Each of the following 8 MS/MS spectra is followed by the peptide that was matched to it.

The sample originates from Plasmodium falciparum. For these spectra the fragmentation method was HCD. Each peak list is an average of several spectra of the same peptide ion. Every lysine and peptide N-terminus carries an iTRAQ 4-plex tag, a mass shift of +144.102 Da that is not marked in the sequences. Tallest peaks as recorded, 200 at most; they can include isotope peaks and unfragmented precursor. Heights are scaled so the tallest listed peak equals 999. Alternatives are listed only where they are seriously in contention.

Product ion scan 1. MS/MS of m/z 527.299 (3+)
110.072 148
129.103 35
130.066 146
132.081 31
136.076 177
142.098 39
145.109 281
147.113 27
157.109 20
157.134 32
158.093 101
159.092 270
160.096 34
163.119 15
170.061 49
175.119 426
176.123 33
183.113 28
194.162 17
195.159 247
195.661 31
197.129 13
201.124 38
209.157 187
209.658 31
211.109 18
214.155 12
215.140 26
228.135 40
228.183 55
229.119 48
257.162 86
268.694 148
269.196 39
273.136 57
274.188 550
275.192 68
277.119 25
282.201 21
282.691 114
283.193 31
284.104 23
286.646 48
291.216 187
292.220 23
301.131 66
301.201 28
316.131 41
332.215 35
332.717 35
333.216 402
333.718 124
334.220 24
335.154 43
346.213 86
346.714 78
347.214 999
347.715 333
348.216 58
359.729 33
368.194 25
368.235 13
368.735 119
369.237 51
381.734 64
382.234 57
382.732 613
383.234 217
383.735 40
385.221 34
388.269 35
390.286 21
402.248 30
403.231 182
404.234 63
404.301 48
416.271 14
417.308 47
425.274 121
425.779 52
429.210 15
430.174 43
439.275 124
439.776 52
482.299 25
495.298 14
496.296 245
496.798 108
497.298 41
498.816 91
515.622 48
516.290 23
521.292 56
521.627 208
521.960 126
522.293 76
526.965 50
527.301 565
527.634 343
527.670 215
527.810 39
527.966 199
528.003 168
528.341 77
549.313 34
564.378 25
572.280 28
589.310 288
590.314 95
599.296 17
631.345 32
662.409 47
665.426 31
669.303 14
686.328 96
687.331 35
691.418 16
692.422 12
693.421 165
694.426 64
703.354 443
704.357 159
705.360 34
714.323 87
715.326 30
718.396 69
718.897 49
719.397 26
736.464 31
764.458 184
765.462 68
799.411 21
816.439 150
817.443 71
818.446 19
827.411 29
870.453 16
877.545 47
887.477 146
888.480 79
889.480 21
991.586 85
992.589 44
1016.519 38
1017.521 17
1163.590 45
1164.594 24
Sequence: KFEALNWEVR, very high
Elemental formula: C68[13C]6H114N18[15N]2O18; Theoretical neutral mass: 1578.8762 Da; Explained intensity: 70%
Fragment matches: 175.119 = y1 +R, 274.188 = y2 +V, 403.231 = y3 +E, 589.310 = y4 +W, 703.354 = y5 +N, 816.439 = y6 +L, 887.477 = y7 +A, 1016.519 = y8 +E, 1163.590 = y9 +F, 417.308 = b1 +K, 209.157 = b1++, 564.378 = b2 +F, 282.691 = b2++, 693.421 = b3 +E, 347.214 = b3++, 764.458 = b4 +A, 382.732 = b4++, 877.545 = b5 +L, 439.275 = b5++, 991.586 = b6 +N, 496.296 = b6++, 157.109 = y1-H2O, 158.093 = y1-NH3, 257.162 = y2-NH3, 385.221 = y3-H2O, 572.280 = y4-NH3, 286.646 = y4-NH3++, 686.328 = y5-NH3, 799.411 = y6-NH3, 870.453 = y7-NH3, 665.426 = a3, 736.464 = a4, 521.292 = precursor-H2O+++, 521.627 = precursor-NH3+++, 527.301 = precursor+++, 201.124 = int(EV-CO), 211.109 = int(EV-H2O), 228.135 = int(LN), 229.119 = int(EV), 273.136 = int(NW-CO), 277.119 = int(FE), 301.131 = int(NW), 316.131 = int(WE), 430.174 = int(NWE), 159.092 = Imm-W, 145.109 = tag ion, 160.096 = Imm-W 13C, 176.123 = y1 13C, 209.658 = b1++ 13C, 275.192 = y2 13C, 283.193 = b2++ 13C, 347.715 = b3++ 13C, 348.216 = b3++ 13C2, 383.234 = b4++ 13C, 383.735 = b4++ 13C2, 404.234 = y3 13C, 439.776 = b5++ 13C, 496.798 = b6++ 13C, 497.298 = b6++ 13C2, 521.960 = precursor-NH3+++ 13C, 522.293 = precursor-NH3+++ 13C2, 527.634 = precursor+++ 13C, 527.966 = precursor+++ 13C2, 590.314 = y4 13C, 687.331 = y5-NH3 13C, 694.426 = b3 13C, 704.357 = y5 13C, 705.360 = y5 13C2, 765.462 = b4 13C, 817.443 = y6 13C, 818.446 = y6 13C2, 888.480 = y7 13C, 889.480 = y7 13C2, 992.589 = b6 13C, 1017.521 = y8 13C, 1164.594 = y9 13C

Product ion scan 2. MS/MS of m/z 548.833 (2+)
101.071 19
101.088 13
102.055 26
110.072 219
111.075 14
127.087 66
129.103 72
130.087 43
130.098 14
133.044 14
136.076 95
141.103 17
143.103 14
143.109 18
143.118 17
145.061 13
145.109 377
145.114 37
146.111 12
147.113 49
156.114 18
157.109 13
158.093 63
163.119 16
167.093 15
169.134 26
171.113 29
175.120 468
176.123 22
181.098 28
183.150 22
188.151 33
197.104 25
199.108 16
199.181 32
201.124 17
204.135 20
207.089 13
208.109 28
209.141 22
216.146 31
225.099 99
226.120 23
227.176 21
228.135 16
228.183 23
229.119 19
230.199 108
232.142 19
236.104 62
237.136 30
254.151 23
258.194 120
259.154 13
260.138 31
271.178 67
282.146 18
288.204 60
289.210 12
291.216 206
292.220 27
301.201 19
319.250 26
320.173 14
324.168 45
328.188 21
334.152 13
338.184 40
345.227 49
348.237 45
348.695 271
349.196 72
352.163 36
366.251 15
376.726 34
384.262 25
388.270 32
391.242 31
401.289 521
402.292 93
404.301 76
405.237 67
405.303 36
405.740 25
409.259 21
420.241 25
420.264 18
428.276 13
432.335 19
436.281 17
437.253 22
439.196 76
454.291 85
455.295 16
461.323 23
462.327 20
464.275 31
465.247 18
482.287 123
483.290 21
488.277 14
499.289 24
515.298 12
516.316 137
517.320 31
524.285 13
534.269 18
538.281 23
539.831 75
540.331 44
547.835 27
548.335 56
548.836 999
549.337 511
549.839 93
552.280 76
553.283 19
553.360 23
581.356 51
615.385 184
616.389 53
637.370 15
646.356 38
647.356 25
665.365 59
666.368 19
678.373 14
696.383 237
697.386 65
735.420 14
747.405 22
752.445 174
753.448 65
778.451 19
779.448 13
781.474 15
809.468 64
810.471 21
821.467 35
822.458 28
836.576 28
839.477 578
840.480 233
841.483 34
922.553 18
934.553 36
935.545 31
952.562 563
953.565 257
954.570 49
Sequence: LSHVDLLR, very high
Elemental formula: C46[13C]3H85N14[15N]O13; Theoretical neutral mass: 1095.6522 Da; Explained intensity: 70%
Fragment matches: 175.120 = y1 +R, 288.204 = y2 +L, 401.289 = y3 +L, 516.316 = y4 +D, 615.385 = y5 +V, 752.445 = y6 +H, 376.726 = y6++, 839.477 = y7 +S, 420.241 = y7++, 258.194 = b1 +L, 345.227 = b2 +S, 482.287 = b3 +H, 581.356 = b4 +V, 696.383 = b5 +D, 348.695 = b5++, 809.468 = b6 +L, 405.237 = b6++, 922.553 = b7 +L, 157.109 = y1-H2O, 158.093 = y1-NH3, 271.178 = y2-NH3, 384.262 = y3-NH3, 499.289 = y4-NH3, 735.420 = y6-NH3, 821.467 = y7-H2O, 822.458 = y7-NH3, 464.275 = b3-H2O, 678.373 = b5-H2O, 230.199 = a1, 454.291 = a3, 553.360 = a4, 781.474 = a6, 539.831 = precursor-H2O++, 548.836 = precursor++, 197.104 = int(SH-CO), 199.181 = int(LL-CO), 201.124 = int(DL-CO), 207.089 = int(SH-H2O), 209.141 = int(HV-CO), 225.099 = int(SH), 227.176 = int(LL), 229.119 = int(DL), 237.136 = int(HV), 324.168 = int(SHV), 328.188 = int(VDL), 352.163 = int(HVD), 439.196 = int(SHVD), 465.247 = int(HVDL), 110.072 = Imm-H, 145.109 = tag ion, 111.075 = Imm-H 13C, 146.111 = tag ion 13C, 176.123 = y1 13C, 289.210 = y2 13C, 349.196 = b5++ 13C, 402.292 = y3 13C, 405.740 = b6++ 13C, 455.295 = a3 13C, 483.290 = b3 13C, 517.320 = y4 13C, 540.331 = precursor-H2O++ 13C, 549.337 = precursor++ 13C, 549.839 = precursor++ 13C2, 616.389 = y5 13C, 697.386 = b5 13C, 753.448 = y6 13C, 810.471 = b6 13C, 840.480 = y7 13C, 841.483 = y7 13C2

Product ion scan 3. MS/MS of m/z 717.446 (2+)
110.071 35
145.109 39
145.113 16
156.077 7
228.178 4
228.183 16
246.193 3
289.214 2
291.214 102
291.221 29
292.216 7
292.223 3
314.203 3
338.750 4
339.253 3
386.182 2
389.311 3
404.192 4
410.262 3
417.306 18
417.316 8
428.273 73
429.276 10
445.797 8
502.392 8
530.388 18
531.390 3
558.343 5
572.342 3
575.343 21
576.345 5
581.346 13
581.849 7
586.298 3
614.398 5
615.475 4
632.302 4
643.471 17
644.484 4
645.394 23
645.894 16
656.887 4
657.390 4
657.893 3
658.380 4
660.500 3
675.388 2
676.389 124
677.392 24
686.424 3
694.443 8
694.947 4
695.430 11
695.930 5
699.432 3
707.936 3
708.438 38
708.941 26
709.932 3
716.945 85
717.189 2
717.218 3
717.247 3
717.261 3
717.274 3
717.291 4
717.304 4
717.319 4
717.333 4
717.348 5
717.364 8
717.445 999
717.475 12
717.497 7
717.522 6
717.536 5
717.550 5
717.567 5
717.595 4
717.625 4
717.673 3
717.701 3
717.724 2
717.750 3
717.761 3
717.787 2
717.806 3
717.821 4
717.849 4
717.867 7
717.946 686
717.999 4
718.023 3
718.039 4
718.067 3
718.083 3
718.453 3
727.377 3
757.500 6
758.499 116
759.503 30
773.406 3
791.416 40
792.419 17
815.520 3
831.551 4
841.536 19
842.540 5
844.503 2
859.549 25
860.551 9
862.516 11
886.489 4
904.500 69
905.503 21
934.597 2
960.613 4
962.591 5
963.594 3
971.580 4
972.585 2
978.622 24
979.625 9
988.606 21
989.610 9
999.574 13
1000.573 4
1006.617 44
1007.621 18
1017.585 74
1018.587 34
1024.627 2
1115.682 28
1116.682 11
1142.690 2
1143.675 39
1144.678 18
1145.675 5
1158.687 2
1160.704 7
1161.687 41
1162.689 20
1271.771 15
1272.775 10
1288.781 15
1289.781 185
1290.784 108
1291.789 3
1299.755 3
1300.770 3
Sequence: KILDTFHK, very high
Elemental formula: C59[13C]9H112N15[15N]3O15; Theoretical neutral mass: 1432.8768 Da; Explained intensity: 59%
Fragment matches: 291.214 = y1 +K, 428.273 = y2 +H, 575.343 = y3 +F, 676.389 = y4 +T, 791.416 = y5 +D, 904.500 = y6 +L, 1017.585 = y7 +I, 417.306 = b1 +K, 530.388 = b2 +I, 643.471 = b3 +L, 758.499 = b4 +D, 859.549 = b5 +T, 1006.617 = b6 +F, 1143.675 = b7 +H, 572.342 = b7++, 410.262 = y2-H2O, 658.380 = y4-H2O, 773.406 = y5-H2O, 886.489 = y6-H2O, 999.574 = y7-H2O, 841.536 = b5-H2O, 988.606 = b6-H2O, 389.311 = a1, 502.392 = a2, 615.475 = a3, 831.551 = a5, 978.622 = a6, 1115.682 = a7, 708.438 = precursor-H2O++, 717.445 = precursor++, 386.182 = int(TFH), 110.071 = Imm-H, 145.109 = tag ion, 292.216 = y1 13C, 429.276 = y2 13C, 531.390 = b2 13C, 576.345 = y3 13C, 644.484 = b3 13C, 677.392 = y4 13C, 708.941 = precursor-H2O++ 13C, 759.503 = b4 13C, 792.419 = y5 13C, 842.540 = b5-H2O 13C, 860.551 = b5 13C, 905.503 = y6 13C, 979.625 = a6 13C, 989.610 = b6-H2O 13C, 1000.573 = y7-H2O 13C, 1007.621 = b6 13C, 1018.587 = y7 13C, 1116.682 = a7 13C, 1144.678 = b7 13C, 1145.675 = b7 13C2

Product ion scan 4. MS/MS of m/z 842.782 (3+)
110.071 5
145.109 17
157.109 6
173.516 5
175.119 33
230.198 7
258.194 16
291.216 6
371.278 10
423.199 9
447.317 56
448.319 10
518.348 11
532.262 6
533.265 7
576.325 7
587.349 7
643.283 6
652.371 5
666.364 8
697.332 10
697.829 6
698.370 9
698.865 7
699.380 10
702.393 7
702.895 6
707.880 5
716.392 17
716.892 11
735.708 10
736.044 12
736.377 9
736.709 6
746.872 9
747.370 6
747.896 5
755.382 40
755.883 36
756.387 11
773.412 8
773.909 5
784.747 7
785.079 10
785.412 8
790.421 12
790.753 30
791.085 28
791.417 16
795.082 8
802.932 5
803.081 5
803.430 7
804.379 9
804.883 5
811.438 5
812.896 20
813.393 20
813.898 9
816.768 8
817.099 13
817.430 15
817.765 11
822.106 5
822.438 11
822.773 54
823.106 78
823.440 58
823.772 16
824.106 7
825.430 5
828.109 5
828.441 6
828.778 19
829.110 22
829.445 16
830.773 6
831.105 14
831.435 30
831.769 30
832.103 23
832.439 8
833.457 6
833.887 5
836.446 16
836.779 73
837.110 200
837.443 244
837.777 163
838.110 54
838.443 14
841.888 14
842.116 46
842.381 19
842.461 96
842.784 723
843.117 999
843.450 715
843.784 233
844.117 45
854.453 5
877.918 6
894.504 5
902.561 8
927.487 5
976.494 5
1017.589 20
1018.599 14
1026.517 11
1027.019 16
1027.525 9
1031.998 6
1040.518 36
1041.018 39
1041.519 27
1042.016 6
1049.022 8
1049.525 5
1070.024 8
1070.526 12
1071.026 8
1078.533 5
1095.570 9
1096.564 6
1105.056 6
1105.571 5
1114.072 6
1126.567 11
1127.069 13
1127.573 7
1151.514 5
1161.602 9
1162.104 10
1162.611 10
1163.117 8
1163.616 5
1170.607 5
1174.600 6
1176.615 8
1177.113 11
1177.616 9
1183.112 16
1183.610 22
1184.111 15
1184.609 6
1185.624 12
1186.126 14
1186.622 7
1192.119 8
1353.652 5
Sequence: LIFVREDREENSGNFEKR, very high
Elemental formula: C104[13C]6H176N32[15N]2O34; Theoretical neutral mass: 2525.3230 Da; Explained intensity: 76%
Fragment matches: 175.119 = y1 +R, 447.317 = y2 +K, 1095.570 = y8, 1353.652 = y10 +EE, 755.382 = y11++ +R, 812.896 = y12++ +D, 1078.533 = y16++, 258.194 = b1 +L, 371.278 = b2 +I, 518.348 = b3 +F, 902.561 = b6 +VRE, 1017.589 = b7 +D, 587.349 = b8++ +R, 716.392 = b10++ +EE, 773.412 = b11++ +N, 1040.518 = b16++, 1176.615 = b17++ +K, 157.109 = y1-H2O, 746.872 = y11-NH3++, 804.379 = y12-NH3++, 1070.024 = y16-NH3++, 1126.567 = y17-NH3++, 707.880 = b10-NH3++, 1031.998 = b16-NH3++, 230.198 = a1, 836.779 = precursor-H2O+++, 837.110 = precursor-NH3+++, 842.784 = precursor+++, 145.109 = tag ion, 448.319 = y2 13C, 716.892 = b10++ 13C, 747.370 = y11-NH3++ 13C, 755.883 = y11++ 13C, 756.387 = y11++ 13C2, 773.909 = b11++ 13C, 804.883 = y12-NH3++ 13C, 813.393 = y12++ 13C, 813.898 = y12++ 13C2, 837.443 = precursor-NH3+++ 13C, 837.777 = precursor-NH3+++ 13C2, 838.110 = precursor-NH3+++ 13C3, 843.117 = precursor+++ 13C, 843.450 = precursor+++ 13C2, 843.784 = precursor+++ 13C3, 1018.599 = b7 13C, 1041.018 = b16++ 13C, 1041.519 = b16++ 13C2, 1042.016 = b16++ 13C3, 1070.526 = y16-NH3++ 13C, 1071.026 = y16-NH3++ 13C2, 1096.564 = y8 13C, 1127.069 = y17-NH3++ 13C, 1127.573 = y17-NH3++ 13C2, 1177.113 = b17++ 13C, 1177.616 = b17++ 13C2

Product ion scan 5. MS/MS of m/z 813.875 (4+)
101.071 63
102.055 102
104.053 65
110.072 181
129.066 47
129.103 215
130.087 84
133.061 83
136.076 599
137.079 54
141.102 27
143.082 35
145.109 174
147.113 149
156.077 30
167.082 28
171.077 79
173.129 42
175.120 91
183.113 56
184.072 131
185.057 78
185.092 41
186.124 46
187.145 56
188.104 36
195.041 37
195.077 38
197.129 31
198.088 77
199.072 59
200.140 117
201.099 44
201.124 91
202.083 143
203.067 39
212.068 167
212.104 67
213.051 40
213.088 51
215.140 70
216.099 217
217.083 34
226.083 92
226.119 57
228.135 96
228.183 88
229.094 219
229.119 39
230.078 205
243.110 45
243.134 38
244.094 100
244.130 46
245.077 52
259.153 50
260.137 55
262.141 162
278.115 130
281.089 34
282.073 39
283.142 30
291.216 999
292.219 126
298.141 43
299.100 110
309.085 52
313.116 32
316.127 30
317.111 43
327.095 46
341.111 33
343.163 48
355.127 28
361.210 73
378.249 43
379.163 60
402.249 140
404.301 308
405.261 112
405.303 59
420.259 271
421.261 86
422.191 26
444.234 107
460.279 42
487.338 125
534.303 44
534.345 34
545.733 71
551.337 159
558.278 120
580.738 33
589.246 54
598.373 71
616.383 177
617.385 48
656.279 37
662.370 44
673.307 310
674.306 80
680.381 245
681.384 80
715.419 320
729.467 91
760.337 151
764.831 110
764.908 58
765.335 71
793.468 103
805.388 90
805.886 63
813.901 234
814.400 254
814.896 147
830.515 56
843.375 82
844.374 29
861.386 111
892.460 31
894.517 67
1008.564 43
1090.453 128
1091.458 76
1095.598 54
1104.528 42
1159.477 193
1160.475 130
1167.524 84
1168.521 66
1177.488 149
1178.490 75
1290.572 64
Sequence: GNQNDSTNDSIYNTSSNNSSNTLEM(+15.99)LK, very high
Elemental formula: C124[13C]6H210N38[15N]2O55S; Theoretical neutral mass: 3251.4728 Da; Explained intensity: 45%
Fragment matches: 291.216 = y1 +K, 404.301 = y2 +L, 551.337 = y3 +M(+15.99), 680.381 = y4 +E, 793.468 = y5 +L, 894.517 = y6 +T, 1008.564 = y7 +N, 1095.598 = y8 +S, 444.234 = b3 +GNQ, 558.278 = b4 +N, 673.307 = b5 +D, 760.337 = b6 +S, 861.386 = b7 +T, 1090.453 = b9 +ND, 1177.488 = b10 +S, 1290.572 = b11 +I, 487.338 = y3-CH4SO, 616.383 = y4-CH4SO, 662.370 = y4-H2O, 729.467 = y5-CH4SO, 830.515 = y6-CH4SO, 656.279 = b5-NH3, 843.375 = b7-H2O, 1159.477 = b10-H2O, 299.100 = int(NDS-H2O), 316.127 = int(SNN), 317.111 = int(NDS), 379.163 = int(YNT), 101.071 = Imm-Q, 102.055 = Imm-E, 104.053 = Imm-M, 136.076 = Imm-Y, 145.109 = tag ion, 137.079 = Imm-Y 13C, 292.219 = y1 13C, 405.303 = y2 13C, 617.385 = y4-CH4SO 13C, 674.306 = b5 13C, 681.384 = y4 13C, 844.374 = b7-H2O 13C, 1091.458 = b9 13C, 1160.475 = b10-H2O 13C, 1178.490 = b10 13C

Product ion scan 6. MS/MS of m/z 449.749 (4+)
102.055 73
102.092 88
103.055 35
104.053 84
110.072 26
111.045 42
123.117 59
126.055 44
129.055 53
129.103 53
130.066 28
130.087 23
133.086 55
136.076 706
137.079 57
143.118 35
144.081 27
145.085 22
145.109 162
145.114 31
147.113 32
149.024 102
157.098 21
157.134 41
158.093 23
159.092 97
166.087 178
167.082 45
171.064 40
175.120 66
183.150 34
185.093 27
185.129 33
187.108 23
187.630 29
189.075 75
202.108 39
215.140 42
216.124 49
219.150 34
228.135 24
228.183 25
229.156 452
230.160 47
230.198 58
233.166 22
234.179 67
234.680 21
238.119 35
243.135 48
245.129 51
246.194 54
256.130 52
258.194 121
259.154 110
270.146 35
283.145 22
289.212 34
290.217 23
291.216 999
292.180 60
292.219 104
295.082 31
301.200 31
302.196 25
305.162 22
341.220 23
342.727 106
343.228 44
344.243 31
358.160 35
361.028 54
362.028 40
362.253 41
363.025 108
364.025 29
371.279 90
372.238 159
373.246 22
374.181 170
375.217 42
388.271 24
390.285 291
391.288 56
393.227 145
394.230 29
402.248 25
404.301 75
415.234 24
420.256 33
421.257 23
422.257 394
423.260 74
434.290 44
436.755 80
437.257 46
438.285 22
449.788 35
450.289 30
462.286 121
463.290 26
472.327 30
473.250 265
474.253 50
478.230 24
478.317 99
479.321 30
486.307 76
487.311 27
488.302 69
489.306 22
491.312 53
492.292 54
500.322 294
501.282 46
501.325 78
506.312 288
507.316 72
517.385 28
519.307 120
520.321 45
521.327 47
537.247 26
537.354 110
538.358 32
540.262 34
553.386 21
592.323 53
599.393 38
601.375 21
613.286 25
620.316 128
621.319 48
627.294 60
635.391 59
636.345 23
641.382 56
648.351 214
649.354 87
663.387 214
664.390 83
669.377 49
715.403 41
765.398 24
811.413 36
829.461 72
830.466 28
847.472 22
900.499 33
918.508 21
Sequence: LIEYPSALEDVMK, very high
Elemental formula: C76[13C]6H134N16[15N]2O24S; Theoretical neutral mass: 1794.9681 Da; Explained intensity: 36%
Fragment matches: 291.216 = y1 +K, 422.257 = y2 +M, 521.327 = y3 +V, 765.398 = y5 +ED, 258.194 = b1 +L, 371.279 = b2 +I, 500.322 = b3 +E, 663.387 = b4 +Y, 847.472 = b6 +PS, 918.508 = b7 +A, 829.461 = b6-H2O, 900.499 = b7-H2O, 230.198 = a1, 472.327 = a3, 635.391 = a4, 238.119 = int(PSA-H2O), 256.130 = int(PSA), 358.160 = int(LED), 613.286 = int(PSALED), 102.055 = Imm-E, 104.053 = Imm-M, 136.076 = Imm-Y, 145.109 = tag ion, 137.079 = Imm-Y 13C, 292.219 = y1 13C, 423.260 = y2 13C, 501.325 = b3 13C, 664.390 = b4 13C, 830.466 = b6-H2O 13C

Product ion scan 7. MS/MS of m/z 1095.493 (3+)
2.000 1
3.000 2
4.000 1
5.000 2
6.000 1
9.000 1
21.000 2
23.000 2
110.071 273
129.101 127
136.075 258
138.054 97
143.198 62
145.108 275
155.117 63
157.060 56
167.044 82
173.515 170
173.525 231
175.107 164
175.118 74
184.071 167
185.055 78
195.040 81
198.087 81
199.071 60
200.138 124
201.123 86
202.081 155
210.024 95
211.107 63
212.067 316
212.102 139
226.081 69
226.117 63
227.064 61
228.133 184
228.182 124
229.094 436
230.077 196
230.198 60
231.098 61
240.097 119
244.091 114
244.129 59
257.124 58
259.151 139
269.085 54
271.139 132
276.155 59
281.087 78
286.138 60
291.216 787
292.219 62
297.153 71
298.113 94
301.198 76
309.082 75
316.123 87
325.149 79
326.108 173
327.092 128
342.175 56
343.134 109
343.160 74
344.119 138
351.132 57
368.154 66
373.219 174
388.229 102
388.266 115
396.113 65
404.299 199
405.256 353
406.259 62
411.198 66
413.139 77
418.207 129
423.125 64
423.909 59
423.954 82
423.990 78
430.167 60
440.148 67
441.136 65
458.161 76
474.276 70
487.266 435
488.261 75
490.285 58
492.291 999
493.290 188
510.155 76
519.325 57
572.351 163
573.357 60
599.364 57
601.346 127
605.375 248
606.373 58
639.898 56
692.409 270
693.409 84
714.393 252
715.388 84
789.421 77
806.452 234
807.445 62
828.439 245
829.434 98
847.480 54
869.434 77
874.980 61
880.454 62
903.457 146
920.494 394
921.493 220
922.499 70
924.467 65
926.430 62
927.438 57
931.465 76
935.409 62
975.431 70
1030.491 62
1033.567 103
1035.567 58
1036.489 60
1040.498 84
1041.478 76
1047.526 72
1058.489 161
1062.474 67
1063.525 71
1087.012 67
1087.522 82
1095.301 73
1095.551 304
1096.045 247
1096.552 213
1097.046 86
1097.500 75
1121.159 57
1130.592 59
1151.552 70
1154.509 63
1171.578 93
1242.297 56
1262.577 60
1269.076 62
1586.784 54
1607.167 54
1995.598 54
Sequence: LDNINNDNINNNDS(+79.97)NNDNINNSISNK, high
Elemental formula: C121[13C]6H207N42[15N]2O56P; Theoretical neutral mass: 3283.4582 Da; Explained intensity: 39%
Fragment matches: 291.216 = y1 +K, 405.256 = y2 +N, 492.291 = y3 +S, 605.375 = y4 +I, 692.409 = y5 +S, 806.452 = y6 +N, 920.494 = y7 +N, 373.219 = b2 +LD, 487.266 = b3 +N, 714.393 = b5 +IN, 828.439 = b6 +N, 388.229 = y2-NH3, 474.276 = y3-H2O, 789.421 = y6-NH3, 1130.592 = y9-NH3, 926.430 = b7-NH3, 230.198 = a1, 298.113 = int(NNS-H2O), 316.123 = int(NNS), 342.175 = int(NIN), 343.134 = int(NNN), 343.160 = int(DNI), 344.119 = int(NND), 458.161 = int(NNDN), 145.108 = tag ion, 292.219 = y1 13C, 406.259 = y2 13C, 488.261 = b3 13C, 493.290 = y3 13C, 606.373 = y4 13C, 693.409 = y5 13C, 715.388 = b5 13C, 807.445 = y6 13C, 829.434 = b6 13C, 921.493 = y7 13C, 922.499 = y7 13C2, 927.438 = b7-NH3 13C

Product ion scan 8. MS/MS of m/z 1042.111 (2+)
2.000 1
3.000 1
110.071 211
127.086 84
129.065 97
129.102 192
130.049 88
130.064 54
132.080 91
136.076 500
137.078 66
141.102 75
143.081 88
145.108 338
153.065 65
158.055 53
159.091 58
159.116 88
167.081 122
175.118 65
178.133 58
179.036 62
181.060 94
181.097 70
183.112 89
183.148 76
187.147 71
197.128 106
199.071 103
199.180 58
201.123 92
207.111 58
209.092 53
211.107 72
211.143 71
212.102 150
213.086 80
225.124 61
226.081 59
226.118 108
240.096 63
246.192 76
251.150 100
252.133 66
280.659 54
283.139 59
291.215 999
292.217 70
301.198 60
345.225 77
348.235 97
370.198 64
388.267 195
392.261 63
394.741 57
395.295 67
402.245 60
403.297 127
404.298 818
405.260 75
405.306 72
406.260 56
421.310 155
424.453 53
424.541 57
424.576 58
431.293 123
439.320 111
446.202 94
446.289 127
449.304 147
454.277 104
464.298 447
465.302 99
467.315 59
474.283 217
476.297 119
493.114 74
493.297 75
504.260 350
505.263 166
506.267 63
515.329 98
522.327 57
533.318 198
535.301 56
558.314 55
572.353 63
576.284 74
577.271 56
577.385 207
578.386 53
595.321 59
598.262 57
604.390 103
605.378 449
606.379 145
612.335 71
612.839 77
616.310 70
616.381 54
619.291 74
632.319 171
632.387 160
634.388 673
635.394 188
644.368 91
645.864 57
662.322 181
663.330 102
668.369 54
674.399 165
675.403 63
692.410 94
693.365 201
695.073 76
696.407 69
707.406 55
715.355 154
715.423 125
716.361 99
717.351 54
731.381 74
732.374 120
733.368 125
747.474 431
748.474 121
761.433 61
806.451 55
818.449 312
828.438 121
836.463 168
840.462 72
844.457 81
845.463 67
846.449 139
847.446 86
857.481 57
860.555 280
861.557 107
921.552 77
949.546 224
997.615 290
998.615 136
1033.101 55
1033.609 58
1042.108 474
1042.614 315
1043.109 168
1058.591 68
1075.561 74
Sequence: LSFLSSGLHHLITELK, very high
Elemental formula: C91[13C]6H159N23[15N]2O25; Theoretical neutral mass: 2082.2081 Da; Explained intensity: 49%
Fragment matches: 291.215 = y1 +K, 404.298 = y2 +L, 634.388 = y4 +TE, 747.474 = y5 +I, 860.555 = y6 +L, 997.615 = y7 +H, 696.407 = y11++, 345.225 = b2 +LS, 605.378 = b4 +FL, 692.410 = b5 +S, 836.463 = b7 +SG, 949.546 = b8 +L, 612.335 = b10++ +HH, 840.462 = b14++, 515.329 = y3-H2O, 616.381 = y4-H2O, 474.283 = b3-H2O, 674.399 = b5-H2O, 761.433 = b6-H2O, 818.449 = b7-H2O, 464.298 = a3, 577.385 = a4, 921.552 = a8, 1033.101 = precursor-H2O++, 1042.108 = precursor++, 183.112 = int(LS-H2O), 201.123 = int(LS), 251.150 = int(LH), 110.071 = Imm-H, 145.108 = tag ion, 292.217 = y1 13C, 405.306 = y2 13C, 465.302 = a3 13C, 578.386 = a4 13C, 606.379 = b4 13C, 612.839 = b10++ 13C, 635.394 = y4 13C, 675.403 = b5-H2O 13C, 748.474 = y5 13C, 861.557 = y6 13C, 998.615 = y7 13C, 1033.609 = precursor-H2O++ 13C, 1042.614 = precursor++ 13C, 1043.109 = precursor++ 13C2